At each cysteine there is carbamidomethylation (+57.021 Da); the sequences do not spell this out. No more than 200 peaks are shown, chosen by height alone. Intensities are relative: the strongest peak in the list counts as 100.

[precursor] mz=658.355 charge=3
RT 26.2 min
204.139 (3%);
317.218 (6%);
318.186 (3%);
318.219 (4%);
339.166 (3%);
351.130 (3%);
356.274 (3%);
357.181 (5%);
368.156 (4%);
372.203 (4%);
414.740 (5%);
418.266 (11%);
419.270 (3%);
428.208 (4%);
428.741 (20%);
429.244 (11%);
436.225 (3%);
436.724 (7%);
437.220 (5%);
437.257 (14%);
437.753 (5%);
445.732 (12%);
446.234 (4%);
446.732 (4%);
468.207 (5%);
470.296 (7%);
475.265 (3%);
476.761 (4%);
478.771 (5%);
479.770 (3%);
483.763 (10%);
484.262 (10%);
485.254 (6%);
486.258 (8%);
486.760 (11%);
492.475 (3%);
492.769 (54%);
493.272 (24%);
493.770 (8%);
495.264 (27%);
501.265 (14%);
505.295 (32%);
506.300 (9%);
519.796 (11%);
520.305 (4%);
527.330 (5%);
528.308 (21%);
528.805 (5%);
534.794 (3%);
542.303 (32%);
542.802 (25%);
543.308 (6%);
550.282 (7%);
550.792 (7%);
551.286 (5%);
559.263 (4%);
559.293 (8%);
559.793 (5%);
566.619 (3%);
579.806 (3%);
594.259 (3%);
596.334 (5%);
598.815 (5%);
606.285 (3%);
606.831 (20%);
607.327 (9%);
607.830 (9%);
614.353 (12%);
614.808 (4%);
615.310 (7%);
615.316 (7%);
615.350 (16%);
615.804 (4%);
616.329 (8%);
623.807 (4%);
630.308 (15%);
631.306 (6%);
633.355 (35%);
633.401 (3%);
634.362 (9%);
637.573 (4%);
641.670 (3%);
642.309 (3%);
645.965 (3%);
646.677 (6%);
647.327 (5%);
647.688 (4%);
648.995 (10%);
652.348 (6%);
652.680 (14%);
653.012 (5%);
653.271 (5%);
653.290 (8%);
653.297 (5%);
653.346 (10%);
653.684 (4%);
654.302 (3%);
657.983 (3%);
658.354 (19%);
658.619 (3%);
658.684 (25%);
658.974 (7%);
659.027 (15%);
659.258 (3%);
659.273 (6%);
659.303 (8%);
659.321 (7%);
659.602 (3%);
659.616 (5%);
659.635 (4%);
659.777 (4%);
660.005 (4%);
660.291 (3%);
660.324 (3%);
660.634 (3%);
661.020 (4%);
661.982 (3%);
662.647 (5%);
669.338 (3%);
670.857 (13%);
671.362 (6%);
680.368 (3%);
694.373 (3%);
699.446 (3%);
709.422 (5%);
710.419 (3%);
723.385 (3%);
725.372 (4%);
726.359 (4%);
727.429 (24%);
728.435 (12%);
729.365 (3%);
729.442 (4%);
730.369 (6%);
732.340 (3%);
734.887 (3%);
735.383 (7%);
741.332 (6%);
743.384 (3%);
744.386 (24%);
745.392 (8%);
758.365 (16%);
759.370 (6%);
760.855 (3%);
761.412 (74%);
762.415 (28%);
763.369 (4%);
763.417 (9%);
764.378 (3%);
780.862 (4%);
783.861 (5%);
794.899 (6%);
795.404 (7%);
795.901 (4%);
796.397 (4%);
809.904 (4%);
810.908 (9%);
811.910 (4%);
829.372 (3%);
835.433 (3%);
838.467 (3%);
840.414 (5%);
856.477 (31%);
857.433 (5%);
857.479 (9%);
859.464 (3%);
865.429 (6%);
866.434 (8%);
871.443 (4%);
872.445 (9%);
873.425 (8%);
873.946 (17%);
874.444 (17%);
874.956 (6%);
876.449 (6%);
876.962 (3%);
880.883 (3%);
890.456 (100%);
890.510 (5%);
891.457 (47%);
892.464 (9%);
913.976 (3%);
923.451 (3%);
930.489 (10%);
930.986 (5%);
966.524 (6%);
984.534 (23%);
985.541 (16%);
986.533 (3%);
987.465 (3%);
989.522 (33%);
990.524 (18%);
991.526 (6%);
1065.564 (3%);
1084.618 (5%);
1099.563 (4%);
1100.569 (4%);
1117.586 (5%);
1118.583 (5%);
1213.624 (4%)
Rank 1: ILKN[+0.9840]GSIEQVEQQSTLGK
Estimated confidence: 0.98
Chemical formula: C84H145N23O31 | Share of listed intensity explained: 68% | Precursor neutral mass: 1972.043 Da | Order not fixed by the main ion series: G5-S6, L16-G17
Identified fragments:
- y3, 317.218
- y7-H2O++, 372.203
- y4, 418.266
- y4 iso1, 419.270
- b8++, 428.741
- b8++ iso1, 429.244
- y8-H2O++, 436.724
- y8-NH3++, 437.220
- y8++, 445.732
- y8++ iso1, 446.234
- y8++ iso2, 446.732
- b4, 470.296
- b9-H2O++, 483.763
- b9-H2O++ iso1, 484.262
- y9-H2O++, 486.258
- y9-NH3++, 486.760
- b9++, 492.769
- b9++ iso1, 493.272
- b9++ iso2, 493.770
- y9++, 495.264
- y5, 505.295
- y5 iso1, 506.300
- b10++, 542.303
- b10++ iso1, 542.802
- b10++ iso2, 543.308
- y10-H2O++, 550.282
- y10++, 559.293
- y10++ iso1, 559.793
- b6-H2O, 596.334
- b11++, 606.831
- b11++ iso1, 607.327
- b11++ iso2, 607.830
- b6, 614.353
- y11-H2O++, 614.808
- y11-NH3++, 615.310
- y6-H2O, 615.350
- y6-NH3, 616.329
- y11++, 623.807
- y6, 633.355
- y6 iso1, 634.362
- precursor-H2O+++, 652.348
- precursor-NH3+++, 652.680
- precursor-NH3+++ iso1, 653.012
- precursor+++, 658.354
- precursor+++ iso1, 658.684
- b12++, 670.857
- b12++ iso1, 671.362
- y12++, 680.368
- b7-H2O, 709.422
- b7, 727.429
- b7 iso1, 728.435
- b7 iso2, 729.442
- b13++, 734.887
- y14-H2O++, 743.384
- y7-NH3, 744.386
- y7-NH3 iso1, 745.392
- y7, 761.412
- y7 iso1, 762.415
- y7 iso2, 763.417
- y15++, 809.904
- b8-H2O, 838.467
- b8, 856.477
- b8 iso1, 857.479
- y16-NH3++, 865.429
- y8-H2O, 872.445
- y8-NH3, 873.425
- y16++, 873.946
- y16++ iso1, 874.444
- b16-H2O++, 876.449
- b16-NH3++, 876.962
- y8, 890.456
- y8 iso1, 891.457
- y8 iso2, 892.464
- b17++, 913.976
- y17++, 930.489
- y17++ iso1, 930.986
- b9-H2O, 966.524
- b9, 984.534
- b9 iso1, 985.541
- y9, 989.522
- y9 iso1, 990.524
- y9 iso2, 991.526
- y10-H2O, 1099.563
- y10-H2O iso1, 1100.569
- y10, 1117.586
- y10 iso1, 1118.583

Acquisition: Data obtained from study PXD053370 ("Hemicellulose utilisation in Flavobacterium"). Species of origin: Flavobacterium sp. F52. Recorded for this sample: strain: DSM2064 (UW101); material: whole cells; medium: minimal A medium with xyloglucan. The proteins underwent trypsin digestion. For these measurements the instrument was Orbitrap Fusion.